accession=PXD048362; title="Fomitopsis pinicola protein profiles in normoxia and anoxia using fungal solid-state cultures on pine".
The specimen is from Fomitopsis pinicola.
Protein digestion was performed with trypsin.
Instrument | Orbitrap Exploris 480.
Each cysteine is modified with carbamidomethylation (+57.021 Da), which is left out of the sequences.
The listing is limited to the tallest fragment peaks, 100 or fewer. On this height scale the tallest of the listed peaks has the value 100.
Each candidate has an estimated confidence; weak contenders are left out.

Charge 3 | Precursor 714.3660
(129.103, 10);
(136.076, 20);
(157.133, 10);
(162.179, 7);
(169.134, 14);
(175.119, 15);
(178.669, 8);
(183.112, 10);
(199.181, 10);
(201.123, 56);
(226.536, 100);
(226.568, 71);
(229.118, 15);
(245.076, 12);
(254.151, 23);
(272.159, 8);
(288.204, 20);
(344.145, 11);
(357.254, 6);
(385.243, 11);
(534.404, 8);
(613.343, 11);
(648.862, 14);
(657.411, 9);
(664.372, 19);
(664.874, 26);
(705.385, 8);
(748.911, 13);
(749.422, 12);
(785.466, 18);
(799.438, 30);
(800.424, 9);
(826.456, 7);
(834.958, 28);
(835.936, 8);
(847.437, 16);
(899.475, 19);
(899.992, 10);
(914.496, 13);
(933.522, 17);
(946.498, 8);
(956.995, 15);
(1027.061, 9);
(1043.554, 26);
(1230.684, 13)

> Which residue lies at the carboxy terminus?
The residue is arginine (R).

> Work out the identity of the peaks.
175.119 y1, 201.123 a2, 229.118 b2, 254.151 internal SLA-H2O, 272.159 internal SLA, 288.204 y2, 344.145 b3, 385.243 y6++, 613.343 y11++, 648.862 y12++, 705.385 y13++, 748.911 y14++, 799.438 y15++, 826.456 y16-NH3++, 834.958 y16++, 899.475 y17++, 956.995 y18++

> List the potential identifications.
DLDEATSLAAAQADRPVEIR (firm)

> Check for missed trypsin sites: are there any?
None were missed.

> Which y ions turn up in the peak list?
y1, y2, y6, y11, y12, y13, y14, y15, y16, y17 and y18.